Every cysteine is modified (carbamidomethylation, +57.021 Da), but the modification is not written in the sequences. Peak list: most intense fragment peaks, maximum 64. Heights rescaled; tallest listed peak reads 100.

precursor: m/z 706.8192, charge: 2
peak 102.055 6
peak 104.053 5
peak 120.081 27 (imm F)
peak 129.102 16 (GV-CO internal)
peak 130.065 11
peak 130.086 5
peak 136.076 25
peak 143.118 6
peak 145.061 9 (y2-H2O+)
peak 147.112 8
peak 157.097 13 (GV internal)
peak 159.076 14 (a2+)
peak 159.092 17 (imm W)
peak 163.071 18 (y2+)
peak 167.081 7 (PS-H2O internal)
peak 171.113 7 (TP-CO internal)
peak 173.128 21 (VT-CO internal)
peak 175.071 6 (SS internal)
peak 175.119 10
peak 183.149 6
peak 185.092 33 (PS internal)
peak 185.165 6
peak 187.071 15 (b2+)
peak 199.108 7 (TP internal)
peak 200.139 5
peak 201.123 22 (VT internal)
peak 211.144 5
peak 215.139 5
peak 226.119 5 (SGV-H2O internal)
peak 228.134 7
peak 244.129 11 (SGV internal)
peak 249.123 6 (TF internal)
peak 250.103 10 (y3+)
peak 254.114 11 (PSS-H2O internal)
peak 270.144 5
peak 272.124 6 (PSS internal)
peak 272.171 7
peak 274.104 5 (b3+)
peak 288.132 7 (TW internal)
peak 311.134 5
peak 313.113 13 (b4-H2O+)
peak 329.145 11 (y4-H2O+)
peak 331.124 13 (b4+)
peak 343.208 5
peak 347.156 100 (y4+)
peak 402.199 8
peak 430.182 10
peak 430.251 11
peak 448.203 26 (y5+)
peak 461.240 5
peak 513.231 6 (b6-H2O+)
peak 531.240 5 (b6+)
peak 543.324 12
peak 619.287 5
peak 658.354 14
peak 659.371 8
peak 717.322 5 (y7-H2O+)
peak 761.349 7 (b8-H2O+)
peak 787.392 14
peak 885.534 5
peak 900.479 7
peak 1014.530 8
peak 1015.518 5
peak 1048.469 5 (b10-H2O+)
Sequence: DASGVTFTWTPSSG (confidence 99%)
Formula: C62H89N15O23
Source protein: Immunoglobulin heavy constant alpha 1 (IGHA1, P01876)
Location: 154-167
Organism: Homo sapiens
Observed mass: 1411.624 Da
Order not fixed by the main ion series: D1-A2, V5-T6, F7-W9, S13-G14

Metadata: The protease used was trypsin.